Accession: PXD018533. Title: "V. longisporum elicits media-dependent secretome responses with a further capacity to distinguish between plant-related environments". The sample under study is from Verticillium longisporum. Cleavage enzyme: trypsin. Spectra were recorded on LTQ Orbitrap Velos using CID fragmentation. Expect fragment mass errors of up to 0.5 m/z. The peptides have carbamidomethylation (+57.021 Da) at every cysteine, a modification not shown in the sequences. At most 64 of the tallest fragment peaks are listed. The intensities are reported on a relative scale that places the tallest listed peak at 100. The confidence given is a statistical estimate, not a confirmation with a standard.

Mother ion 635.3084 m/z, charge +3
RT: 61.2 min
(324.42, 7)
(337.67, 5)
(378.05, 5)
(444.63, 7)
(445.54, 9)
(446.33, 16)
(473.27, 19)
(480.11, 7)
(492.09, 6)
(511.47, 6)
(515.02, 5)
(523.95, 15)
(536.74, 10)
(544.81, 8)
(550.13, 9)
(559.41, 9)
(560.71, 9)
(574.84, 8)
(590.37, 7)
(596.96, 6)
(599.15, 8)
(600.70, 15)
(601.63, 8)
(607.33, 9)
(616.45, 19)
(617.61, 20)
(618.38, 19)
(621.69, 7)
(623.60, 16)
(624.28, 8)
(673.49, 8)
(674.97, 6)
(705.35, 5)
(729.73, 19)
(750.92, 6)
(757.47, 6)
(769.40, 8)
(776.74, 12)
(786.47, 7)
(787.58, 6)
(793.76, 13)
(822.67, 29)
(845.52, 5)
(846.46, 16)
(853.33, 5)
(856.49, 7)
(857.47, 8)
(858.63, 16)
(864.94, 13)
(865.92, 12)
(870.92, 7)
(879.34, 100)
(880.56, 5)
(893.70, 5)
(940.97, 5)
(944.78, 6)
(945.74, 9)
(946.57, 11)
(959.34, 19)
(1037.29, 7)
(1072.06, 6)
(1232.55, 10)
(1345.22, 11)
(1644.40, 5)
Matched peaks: 446.33 y4+, 858.63 y8+, 945.74 y9+, 473.27 b5+, 616.45 b6+, 846.46 b8+, 959.34 b9+, 523.95 b10++, 1232.55 b12+, 673.49 b13++, 729.73 b14++, 879.34 b17++, 769.40 y7-H2O+, 599.15 b6-NH3+, 515.02 b10-H2O++, 559.41 y5+ or b11++
Suggested sequence: ASENAE[Methyl]DDISADLLDAIK
Assignment confidence: low, 45%
Alternative assignments: ASE[Methyl]NAEDDISADLLDAIK [very low, 30%]
Localization is not certain.
Neutral mass: 1902.903 Da